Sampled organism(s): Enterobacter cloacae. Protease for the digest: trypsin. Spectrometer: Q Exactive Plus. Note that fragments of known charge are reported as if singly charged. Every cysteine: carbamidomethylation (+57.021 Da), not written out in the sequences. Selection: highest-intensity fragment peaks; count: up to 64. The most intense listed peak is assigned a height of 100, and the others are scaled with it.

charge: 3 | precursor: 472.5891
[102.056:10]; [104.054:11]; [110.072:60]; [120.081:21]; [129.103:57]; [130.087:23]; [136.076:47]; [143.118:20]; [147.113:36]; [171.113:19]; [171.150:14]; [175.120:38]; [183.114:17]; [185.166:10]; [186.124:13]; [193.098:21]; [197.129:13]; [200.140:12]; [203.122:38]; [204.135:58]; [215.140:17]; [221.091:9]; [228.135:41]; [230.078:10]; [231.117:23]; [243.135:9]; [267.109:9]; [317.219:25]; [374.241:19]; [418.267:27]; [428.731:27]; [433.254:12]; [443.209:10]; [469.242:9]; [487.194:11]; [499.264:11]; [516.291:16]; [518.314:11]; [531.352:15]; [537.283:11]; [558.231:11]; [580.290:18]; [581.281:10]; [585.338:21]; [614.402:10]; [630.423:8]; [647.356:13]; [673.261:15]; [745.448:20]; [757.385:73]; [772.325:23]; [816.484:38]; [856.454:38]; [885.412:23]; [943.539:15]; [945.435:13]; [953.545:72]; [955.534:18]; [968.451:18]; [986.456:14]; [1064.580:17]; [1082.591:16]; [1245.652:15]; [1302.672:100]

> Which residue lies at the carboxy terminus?
K, lysine.

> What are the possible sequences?
* LGYEHADVLTLGK [secure]

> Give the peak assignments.
y(1) at 147.113; y(2) at 204.135; y(3) at 317.219; y(4) at 418.267; y(5) at 531.352; y(6) at 630.423; y(7) at 745.448; y(8) at 816.484; y(9) at 953.545; y(10) at 1082.591; y(11) at 1245.652; y(12) at 1302.672; b(2) at 171.113; b(8) at 885.412; b(8)^2+ at 443.209; y(1)-H2O at 129.103; y(1)-NH3 at 130.087; y(2)-H2O at 186.124; y(10)-H2O at 1064.580; a(2) at 143.118; internal GY-CO at 193.098; internal LT-H2O at 197.129; internal LT at 215.140; internal GY at 221.091; internal EH at 267.109; internal GYEH at 487.194; Imm-E at 102.056; Imm-H at 110.072; Imm-Y at 136.076

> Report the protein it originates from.
Acetyltransferase HWQ14_11580 (HWQ14_11580, A0A7H8UEJ4), residues 121 to 133.

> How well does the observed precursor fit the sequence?
m/z (calc) = 472.5892; error = -0.1 ppm.